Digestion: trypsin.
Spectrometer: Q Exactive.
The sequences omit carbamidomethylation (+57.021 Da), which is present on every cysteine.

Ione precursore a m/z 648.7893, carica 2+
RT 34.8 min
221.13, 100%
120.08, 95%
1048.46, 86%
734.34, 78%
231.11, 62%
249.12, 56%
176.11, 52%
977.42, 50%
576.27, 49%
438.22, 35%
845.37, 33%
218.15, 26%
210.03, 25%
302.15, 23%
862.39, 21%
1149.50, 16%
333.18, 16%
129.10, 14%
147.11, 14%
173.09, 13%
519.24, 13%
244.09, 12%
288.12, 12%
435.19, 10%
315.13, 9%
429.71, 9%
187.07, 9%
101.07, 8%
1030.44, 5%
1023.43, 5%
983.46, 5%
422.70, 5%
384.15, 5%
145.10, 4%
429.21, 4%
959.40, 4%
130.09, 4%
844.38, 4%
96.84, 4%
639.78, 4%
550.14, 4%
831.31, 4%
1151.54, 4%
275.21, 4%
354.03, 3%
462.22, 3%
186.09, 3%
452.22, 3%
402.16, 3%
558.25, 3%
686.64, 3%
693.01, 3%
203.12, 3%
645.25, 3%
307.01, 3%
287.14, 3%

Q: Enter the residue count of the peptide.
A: Peptide length = 13 residues.

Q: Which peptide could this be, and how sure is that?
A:
- FTADQSAGGEDAK (99%)

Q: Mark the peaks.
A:
y1: 147.11
y2: 218.15
y3: 333.18
y4: 462.22
y5: 519.24
y6: 576.27
y8: 734.34
y9: 862.39
y10: 977.42
y11: 1048.46
y12: 1149.50
b2: 249.12
b4: 435.19
y1-H2O: 129.10
y1-NH3: 130.09
y6-H2O: 558.25
y9-NH3: 845.37
y9-H2O++: 422.70
y11-H2O: 1030.44
b2-H2O: 231.11
b3-H2O: 302.15
a2: 221.13
p-H2O++: 639.78
TA-CO internal: 145.10
TA internal: 173.09
AD internal: 187.07
DQ internal: 244.09
QSA internal: 287.14
TAD internal: 288.12
ADQ internal: 315.13
ADQS internal: 402.16
immonium Q: 101.07
immonium F: 120.08

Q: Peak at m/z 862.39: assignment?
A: That's y9 at m/z 862.39, in other words the last 9 residues (QSAGGEDAK), charge 1+.

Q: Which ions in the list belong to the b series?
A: b2 and b4.

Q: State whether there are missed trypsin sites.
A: The peptide contains none.